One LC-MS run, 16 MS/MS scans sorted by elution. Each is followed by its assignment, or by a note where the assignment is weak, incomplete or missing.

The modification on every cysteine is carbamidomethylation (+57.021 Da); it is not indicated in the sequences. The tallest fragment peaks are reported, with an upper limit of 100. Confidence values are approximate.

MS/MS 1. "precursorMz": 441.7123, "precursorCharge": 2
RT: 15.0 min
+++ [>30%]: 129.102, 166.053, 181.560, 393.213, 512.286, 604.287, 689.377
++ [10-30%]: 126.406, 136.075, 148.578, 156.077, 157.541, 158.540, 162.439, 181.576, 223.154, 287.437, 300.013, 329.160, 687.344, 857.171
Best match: no peptide assigned

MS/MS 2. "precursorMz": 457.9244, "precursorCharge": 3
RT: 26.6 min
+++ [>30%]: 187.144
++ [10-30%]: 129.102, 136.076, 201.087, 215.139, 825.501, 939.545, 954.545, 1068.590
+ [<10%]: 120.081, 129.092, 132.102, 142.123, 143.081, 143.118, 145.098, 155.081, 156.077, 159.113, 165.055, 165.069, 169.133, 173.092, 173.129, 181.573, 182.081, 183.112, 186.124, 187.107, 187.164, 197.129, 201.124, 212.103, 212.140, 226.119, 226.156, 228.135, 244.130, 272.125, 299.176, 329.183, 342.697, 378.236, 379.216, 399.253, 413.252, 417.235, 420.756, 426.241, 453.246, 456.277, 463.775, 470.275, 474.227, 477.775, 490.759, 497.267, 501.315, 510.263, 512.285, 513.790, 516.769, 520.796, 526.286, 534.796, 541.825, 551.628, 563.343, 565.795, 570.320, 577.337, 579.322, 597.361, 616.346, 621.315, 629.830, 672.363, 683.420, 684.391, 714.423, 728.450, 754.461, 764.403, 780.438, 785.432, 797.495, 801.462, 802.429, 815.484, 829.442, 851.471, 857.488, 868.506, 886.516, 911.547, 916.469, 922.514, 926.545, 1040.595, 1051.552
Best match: LKAENTRLNAEL (moderate, 65%); or anything else (very low, 35%)
Assignments: {"132.102": "y1", "329.183": "b6^2", "463.775": "b8^2", "512.285": "b9-NH3^2", "520.796": "b9^2", "565.795": "y10^2", "926.545": "b8", "1040.595": "b9"}

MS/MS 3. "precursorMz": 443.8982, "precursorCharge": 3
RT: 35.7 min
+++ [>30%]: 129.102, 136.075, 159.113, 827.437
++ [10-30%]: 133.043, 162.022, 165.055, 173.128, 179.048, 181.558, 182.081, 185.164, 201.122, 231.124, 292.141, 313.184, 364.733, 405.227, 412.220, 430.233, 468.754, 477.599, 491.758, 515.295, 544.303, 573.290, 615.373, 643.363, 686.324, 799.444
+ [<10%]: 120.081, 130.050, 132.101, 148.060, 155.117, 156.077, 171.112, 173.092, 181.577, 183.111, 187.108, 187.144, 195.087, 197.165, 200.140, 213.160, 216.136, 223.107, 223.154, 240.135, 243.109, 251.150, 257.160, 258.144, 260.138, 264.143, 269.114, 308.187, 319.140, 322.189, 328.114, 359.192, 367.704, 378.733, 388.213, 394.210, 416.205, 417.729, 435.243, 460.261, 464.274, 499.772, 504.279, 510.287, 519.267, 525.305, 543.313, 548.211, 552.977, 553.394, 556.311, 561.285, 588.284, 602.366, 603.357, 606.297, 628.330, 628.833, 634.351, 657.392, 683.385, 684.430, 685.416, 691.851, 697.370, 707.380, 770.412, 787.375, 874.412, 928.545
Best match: KEATIPGHLNSY (high, 90%)
Molecular formula: C59H92N16O19
Assignments: {"136.075": "imm Y", "182.081": "y1", "240.135": "b2-H2O", "258.144": "b2", "269.114": "y2", "412.220": "b4-H2O", "417.729": "b8^2", "430.233": "b4", "525.305": "b5-H2O", "543.313": "b5", "787.375": "y7"}

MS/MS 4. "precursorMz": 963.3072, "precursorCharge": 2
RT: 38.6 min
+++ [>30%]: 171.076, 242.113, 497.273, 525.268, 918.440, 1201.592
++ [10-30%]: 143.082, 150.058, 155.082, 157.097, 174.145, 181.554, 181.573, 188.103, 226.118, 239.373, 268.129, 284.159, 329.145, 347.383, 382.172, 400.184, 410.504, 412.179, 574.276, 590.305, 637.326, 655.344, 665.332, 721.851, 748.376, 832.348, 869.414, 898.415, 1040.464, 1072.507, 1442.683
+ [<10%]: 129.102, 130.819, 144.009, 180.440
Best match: none found

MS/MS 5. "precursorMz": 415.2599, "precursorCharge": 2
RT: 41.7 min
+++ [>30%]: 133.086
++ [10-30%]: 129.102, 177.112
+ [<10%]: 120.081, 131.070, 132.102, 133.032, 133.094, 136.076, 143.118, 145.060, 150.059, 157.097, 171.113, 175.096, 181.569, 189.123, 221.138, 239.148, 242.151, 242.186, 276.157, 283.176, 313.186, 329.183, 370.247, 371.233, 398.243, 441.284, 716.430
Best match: LKQLASGL (high, 90%)
Molecular formula: C37H68N10O11
Assignments: {"132.102": "y1", "171.113": "y2-H2O", "189.123": "y2", "242.186": "b2", "276.157": "y3", "329.183": "y4-H2O", "370.247": "b3", "716.430": "y7"}

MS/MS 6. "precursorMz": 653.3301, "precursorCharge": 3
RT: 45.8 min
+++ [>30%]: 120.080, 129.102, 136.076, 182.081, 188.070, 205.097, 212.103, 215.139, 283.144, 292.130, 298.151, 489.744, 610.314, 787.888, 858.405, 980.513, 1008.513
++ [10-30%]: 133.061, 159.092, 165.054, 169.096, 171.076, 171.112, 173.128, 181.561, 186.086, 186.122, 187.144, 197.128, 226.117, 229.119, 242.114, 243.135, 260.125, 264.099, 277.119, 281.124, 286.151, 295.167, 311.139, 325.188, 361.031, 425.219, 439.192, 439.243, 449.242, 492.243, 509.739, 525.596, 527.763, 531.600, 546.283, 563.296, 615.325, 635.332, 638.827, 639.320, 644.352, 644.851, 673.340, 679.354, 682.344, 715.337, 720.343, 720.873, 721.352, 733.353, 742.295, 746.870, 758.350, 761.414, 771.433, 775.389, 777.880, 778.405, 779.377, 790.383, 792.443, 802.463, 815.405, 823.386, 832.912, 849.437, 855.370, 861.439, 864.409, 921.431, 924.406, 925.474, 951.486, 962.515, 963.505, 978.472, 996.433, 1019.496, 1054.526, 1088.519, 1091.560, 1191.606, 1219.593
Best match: RSPNHGTVELQGSQTALY (high, 90%)
Molecular formula: C83H132N26O29
Assignments: {"136.076": "imm Y", "182.081": "y1", "295.167": "y2", "425.219": "b8^2", "449.242": "y4-H2O", "489.744": "b9^2", "546.283": "b10^2", "610.314": "b11^2", "638.827": "b12^2", "673.340": "b13-H2O^2", "682.344": "y6", "721.352": "y7-H2O", "787.888": "b15-H2O^2", "849.437": "b8", "978.472": "b9", "980.513": "y9", "1091.560": "b10", "1191.606": "y11-NH3"}

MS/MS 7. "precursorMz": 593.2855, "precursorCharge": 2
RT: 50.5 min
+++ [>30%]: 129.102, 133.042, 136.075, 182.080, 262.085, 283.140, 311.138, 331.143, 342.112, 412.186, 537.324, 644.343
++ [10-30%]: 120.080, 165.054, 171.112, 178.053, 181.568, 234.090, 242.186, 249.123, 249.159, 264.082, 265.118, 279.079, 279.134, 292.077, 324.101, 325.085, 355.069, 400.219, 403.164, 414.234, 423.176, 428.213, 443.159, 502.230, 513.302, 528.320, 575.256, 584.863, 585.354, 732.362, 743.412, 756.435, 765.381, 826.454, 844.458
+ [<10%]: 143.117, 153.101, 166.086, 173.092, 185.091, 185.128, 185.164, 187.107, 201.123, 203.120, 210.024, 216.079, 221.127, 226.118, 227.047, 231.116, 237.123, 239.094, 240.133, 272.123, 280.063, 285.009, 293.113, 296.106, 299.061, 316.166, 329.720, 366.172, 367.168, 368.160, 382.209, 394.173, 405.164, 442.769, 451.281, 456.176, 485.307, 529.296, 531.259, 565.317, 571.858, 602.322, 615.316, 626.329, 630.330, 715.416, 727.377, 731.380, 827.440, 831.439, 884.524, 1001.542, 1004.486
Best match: LKGDVMVTCY (very high, 98%)
Molecular formula: C51H84N12O16S2
Assignments: {"133.042": "imm C(cam)", "136.075": "imm Y", "182.080": "y1", "242.186": "b2", "272.123": "internal GDV", "324.101": "y2-H2O", "342.112": "y2", "400.219": "internal KGDV", "403.164": "internal GDVM", "414.234": "b4", "443.159": "y3", "485.307": "a5", "513.302": "b5", "626.329": "b6-H2O", "644.343": "b6", "715.416": "a7", "743.412": "b7", "826.454": "b8-H2O", "844.458": "b8", "1004.486": "b9"}

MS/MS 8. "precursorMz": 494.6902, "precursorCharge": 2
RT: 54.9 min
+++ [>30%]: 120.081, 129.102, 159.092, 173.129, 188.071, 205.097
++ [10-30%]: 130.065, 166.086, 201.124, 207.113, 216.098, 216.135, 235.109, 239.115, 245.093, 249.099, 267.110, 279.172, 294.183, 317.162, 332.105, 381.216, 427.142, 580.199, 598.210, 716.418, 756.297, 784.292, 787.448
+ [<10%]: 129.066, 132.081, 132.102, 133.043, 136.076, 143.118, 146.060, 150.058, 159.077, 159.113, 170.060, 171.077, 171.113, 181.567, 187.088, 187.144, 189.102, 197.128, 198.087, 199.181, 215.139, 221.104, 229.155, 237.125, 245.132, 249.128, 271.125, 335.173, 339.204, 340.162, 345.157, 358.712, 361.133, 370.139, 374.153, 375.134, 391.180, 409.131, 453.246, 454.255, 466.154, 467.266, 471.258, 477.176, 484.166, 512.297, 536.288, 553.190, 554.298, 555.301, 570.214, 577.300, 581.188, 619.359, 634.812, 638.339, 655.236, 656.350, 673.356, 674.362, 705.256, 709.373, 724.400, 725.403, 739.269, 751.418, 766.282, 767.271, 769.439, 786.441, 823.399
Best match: EHCGNWW (high, 90%)
Molecular formula: C44H53N13O12S
Assignments: {"133.043": "imm C(cam)", "159.092": "imm W", "187.088": "y1-H2O", "205.097": "y1", "239.115": "a2", "249.099": "b2-H2O", "267.110": "b2", "332.105": "internal CGN", "391.180": "y2", "409.131": "b3-H2O", "427.142": "b3", "466.154": "b4-H2O", "484.166": "b4", "570.214": "a5", "580.199": "b5-H2O", "581.188": "b5-NH3", "598.210": "b5", "705.256": "y5-NH3", "756.297": "a6", "766.282": "b6-H2O", "767.271": "b6-NH3", "784.292": "b6"}

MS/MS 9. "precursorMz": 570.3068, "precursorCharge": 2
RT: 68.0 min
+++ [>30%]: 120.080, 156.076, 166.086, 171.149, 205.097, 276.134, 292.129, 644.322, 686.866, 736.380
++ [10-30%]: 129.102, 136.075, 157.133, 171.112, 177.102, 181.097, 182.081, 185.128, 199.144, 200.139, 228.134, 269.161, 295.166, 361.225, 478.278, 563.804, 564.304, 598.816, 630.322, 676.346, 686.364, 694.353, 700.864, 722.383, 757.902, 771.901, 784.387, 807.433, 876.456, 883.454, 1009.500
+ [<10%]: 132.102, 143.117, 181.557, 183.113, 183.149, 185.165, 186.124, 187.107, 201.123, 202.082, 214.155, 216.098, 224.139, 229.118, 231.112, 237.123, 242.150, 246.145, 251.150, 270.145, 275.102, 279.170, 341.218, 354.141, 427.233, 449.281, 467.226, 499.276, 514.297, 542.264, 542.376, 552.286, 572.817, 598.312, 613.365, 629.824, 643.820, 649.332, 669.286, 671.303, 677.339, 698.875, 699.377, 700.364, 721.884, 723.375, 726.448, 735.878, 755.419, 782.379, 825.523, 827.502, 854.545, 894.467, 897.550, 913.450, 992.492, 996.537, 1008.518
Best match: NLIHSEISNL (high, 90%)
Molecular formula: C49H82N14O17
Assignments: {"132.102": "y1", "200.139": "a2", "228.134": "b2", "229.118": "y2-NH3", "246.145": "y2", "341.218": "b3", "478.278": "b4", "644.322": "y6-H2O", "676.346": "b6-H2O", "694.353": "b6", "807.433": "b7", "876.456": "b8-H2O", "894.467": "b8", "1008.518": "b9"}

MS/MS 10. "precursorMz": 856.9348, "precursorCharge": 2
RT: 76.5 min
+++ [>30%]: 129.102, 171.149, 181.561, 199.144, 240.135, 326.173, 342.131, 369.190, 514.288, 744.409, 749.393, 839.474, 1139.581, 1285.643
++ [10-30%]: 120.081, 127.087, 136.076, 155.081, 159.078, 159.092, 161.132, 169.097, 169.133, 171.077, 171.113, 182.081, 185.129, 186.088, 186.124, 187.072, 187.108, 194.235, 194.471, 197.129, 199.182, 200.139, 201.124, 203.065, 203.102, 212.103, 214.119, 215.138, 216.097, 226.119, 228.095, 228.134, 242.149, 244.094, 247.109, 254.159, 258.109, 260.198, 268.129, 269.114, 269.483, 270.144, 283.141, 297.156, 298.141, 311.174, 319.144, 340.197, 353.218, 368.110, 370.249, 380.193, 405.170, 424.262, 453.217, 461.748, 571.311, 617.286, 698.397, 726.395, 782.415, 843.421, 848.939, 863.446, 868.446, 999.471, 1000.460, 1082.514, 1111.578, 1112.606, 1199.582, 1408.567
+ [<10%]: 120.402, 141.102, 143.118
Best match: none found

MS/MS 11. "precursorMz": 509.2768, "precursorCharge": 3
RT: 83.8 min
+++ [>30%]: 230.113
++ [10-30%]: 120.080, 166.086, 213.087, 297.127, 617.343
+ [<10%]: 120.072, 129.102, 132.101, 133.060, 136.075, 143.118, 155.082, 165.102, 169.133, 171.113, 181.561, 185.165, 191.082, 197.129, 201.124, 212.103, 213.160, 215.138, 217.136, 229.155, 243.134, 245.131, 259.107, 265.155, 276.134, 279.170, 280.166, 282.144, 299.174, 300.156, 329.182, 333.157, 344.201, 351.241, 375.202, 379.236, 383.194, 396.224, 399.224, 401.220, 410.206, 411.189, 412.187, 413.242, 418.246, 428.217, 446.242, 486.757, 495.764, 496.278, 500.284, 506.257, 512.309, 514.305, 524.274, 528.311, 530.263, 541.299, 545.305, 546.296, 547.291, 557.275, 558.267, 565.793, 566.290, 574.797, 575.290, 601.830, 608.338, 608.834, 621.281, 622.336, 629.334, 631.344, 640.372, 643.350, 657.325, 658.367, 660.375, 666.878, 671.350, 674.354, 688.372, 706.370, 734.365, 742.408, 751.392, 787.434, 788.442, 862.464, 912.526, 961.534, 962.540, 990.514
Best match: YWRDIKQTGIVF (very high, 99%)
Molecular formula: C73H108N18O18
Assignments: {"120.080": "imm F", "136.075": "imm Y", "166.086": "y1", "265.155": "y2", "486.757": "b7-H2O^2", "495.764": "b7^2", "506.257": "b3", "565.793": "b9-H2O^2", "566.290": "b9-NH3^2", "574.797": "b9^2", "621.281": "b4", "622.336": "b10-H2O^2", "631.344": "b10^2", "706.370": "a5", "734.365": "b5", "862.464": "b6", "990.514": "b7"}

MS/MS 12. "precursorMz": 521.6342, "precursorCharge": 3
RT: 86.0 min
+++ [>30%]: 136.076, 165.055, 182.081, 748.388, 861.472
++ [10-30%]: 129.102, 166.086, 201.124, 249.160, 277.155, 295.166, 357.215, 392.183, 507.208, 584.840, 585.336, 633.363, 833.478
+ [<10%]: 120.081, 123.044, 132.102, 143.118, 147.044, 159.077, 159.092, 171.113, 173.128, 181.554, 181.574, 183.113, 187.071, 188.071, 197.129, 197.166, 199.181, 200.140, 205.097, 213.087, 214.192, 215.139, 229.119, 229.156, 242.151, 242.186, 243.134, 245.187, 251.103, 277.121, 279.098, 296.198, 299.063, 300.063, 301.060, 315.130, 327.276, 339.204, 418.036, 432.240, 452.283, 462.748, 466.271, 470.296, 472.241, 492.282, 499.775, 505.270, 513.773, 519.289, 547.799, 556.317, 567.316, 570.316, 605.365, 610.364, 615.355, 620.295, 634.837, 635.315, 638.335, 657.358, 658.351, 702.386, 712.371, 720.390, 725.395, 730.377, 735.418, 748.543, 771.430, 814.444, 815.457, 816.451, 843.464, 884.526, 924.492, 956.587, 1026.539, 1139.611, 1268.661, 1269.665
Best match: no confident match

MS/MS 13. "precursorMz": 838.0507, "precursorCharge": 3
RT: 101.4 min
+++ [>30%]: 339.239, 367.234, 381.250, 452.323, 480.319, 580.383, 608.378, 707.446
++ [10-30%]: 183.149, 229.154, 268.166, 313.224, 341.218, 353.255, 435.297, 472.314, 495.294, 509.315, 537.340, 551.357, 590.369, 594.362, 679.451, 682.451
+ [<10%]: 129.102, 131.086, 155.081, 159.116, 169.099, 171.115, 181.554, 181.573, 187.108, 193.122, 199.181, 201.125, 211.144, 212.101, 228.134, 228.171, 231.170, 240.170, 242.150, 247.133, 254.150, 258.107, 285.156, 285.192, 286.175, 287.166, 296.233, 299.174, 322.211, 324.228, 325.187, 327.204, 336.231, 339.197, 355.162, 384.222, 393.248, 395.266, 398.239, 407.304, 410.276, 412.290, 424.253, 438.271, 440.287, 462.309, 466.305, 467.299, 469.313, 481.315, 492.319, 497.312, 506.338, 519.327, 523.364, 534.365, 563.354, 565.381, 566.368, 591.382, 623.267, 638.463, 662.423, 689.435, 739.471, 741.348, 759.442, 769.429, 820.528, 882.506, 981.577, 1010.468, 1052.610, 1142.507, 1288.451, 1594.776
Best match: no confident match

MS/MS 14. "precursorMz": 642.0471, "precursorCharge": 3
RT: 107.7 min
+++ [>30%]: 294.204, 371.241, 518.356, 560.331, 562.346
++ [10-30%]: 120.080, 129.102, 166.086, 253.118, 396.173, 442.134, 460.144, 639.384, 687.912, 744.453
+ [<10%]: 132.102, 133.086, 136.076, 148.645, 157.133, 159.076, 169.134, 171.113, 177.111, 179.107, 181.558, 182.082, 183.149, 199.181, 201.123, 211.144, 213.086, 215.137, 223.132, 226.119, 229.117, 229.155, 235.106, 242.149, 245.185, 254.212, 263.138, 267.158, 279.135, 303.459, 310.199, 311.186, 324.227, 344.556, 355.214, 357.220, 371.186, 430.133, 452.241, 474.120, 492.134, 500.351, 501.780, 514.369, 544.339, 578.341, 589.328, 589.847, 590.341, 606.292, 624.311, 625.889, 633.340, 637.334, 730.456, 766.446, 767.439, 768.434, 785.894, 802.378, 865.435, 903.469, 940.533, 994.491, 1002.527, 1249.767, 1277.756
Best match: KIDLRPVLGEGVPILASF (high, 90%)
Molecular formula: C90H150N22O24
Assignments: {"120.080": "imm F", "166.086": "y1", "179.107": "b3^2", "235.106": "y2-H2O", "253.118": "y2", "357.220": "b3", "589.847": "b11^2", "639.384": "b12^2", "687.912": "b13^2", "744.453": "b14^2", "1249.767": "a12", "1277.756": "b12"}

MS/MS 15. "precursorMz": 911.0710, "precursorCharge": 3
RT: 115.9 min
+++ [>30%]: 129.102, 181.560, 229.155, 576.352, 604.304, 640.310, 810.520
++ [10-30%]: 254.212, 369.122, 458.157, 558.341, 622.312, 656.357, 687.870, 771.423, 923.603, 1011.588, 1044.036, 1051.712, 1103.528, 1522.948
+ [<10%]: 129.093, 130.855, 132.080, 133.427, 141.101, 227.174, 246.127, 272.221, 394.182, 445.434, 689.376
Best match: not identified

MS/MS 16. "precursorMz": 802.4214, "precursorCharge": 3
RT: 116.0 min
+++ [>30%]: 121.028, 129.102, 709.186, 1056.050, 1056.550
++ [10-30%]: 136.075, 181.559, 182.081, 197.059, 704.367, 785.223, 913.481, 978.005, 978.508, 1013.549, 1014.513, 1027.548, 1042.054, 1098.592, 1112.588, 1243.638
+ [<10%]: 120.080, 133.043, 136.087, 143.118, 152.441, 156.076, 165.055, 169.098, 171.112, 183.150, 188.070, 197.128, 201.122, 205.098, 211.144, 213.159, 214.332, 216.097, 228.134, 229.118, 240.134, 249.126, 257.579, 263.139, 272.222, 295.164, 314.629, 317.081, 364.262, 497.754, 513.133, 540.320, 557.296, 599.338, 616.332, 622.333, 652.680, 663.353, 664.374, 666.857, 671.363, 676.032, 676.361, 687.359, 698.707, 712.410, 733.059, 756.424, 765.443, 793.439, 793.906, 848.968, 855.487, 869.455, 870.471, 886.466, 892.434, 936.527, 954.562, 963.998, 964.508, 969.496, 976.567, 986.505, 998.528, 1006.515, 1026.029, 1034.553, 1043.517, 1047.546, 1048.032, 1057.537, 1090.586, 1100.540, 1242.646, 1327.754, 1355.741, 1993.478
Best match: IVRQCVEEVEKRGIEEVGIY (very high, 99%)
Molecular formula: C104H173N29O34S
Assignments: {"133.043": "imm C(cam)", "136.075": "imm Y", "182.081": "y1", "213.159": "b2", "295.164": "y2", "557.296": "b9^2", "756.424": "b6", "848.968": "b14^2", "913.481": "b15^2", "969.496": "b16-NH3^2", "978.005": "b16^2", "978.508": "b16^2 isotope", "986.505": "a8", "1014.513": "b8", "1027.548": "b17^2", "1047.546": "b18-NH3^2", "1056.050": "b18^2", "1056.550": "b18^2 isotope", "1112.588": "b19^2"}

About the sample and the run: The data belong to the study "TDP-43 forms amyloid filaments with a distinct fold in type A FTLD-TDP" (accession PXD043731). Organism(s): Homo sapiens. The study determines cryo-EM structures of assembled TDP-43 filaments from prefrontal cortex of individuals with type A FTLD-TDP. Mass spectrometry of the sarkosyl-insoluble, pronase-treated filament fraction was used to identify post-translational modifications of assembled TDP-43. The two runs are STAGE-tip fractions of chymotryptic digests; there is no control group. Cleaved with chymotrypsin. MS/MS on Orbitrap Eclipse, fragmentation by HCD.